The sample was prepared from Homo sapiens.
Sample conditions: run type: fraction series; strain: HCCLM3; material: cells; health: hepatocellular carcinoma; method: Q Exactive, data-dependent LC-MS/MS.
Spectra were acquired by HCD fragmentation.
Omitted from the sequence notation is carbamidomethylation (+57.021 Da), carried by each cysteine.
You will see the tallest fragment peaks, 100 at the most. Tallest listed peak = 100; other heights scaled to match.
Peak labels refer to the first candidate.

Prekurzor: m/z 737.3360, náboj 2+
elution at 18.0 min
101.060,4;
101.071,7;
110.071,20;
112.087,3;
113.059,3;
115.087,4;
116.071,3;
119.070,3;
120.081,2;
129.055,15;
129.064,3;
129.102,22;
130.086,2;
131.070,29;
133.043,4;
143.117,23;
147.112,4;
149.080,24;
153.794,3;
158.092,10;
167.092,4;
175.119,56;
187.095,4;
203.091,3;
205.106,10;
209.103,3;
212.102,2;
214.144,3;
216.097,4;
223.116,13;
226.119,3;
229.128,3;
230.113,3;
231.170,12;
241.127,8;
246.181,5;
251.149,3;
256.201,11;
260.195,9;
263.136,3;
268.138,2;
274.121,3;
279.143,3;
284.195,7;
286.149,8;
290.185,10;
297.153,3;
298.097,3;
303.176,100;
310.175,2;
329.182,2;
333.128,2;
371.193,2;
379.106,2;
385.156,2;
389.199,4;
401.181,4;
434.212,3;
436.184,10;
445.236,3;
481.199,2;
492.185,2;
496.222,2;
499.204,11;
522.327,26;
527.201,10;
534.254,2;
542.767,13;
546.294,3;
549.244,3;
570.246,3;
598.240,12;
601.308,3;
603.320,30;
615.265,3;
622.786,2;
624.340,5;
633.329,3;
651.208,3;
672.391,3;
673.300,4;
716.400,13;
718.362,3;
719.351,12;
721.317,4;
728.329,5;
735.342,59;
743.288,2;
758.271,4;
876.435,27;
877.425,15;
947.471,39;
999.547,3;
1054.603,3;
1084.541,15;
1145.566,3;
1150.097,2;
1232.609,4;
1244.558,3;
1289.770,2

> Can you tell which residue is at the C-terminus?
Arginine (R)

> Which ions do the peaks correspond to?
175.119 [y1]; 546.294 [y5]; 603.320 [y6]; 716.400 [y7]; 876.435 [y8]; 947.471 [y9]; 1084.541 [y10]; 542.767 [y10²⁺]; 1244.558 [y11]; 622.786 [y11²⁺]; 673.300 [y12²⁺]; 129.064 [b2]; 230.113 [b3]; 527.201 [b5]; 598.240 [b6]; 758.271 [b7]; 436.184 [b8²⁺]; 158.092 [y1-NH3]; 534.254 [y10-NH3²⁺]; 212.102 [b3-H2O]; 101.071 [a2]; 499.204 [a5]; 570.246 [a6]; 728.329 [precursor-H2O²⁺]; 216.097 [internal GGT]; 329.182 [internal IGGT]; 110.071 [imm. H]; 112.087 [imm. R-NH3]; 133.043 [imm. C(cam)]

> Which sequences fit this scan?
GATCHACIGGTNVR
Match probability: 99%
Lower-ranked matches: -

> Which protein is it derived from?
Eukaryotic initiation factor 4A-II (EIF4A2, Q14240), residues 129 to 142.

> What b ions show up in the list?
b2, b3, b5, b6, b7 and b8.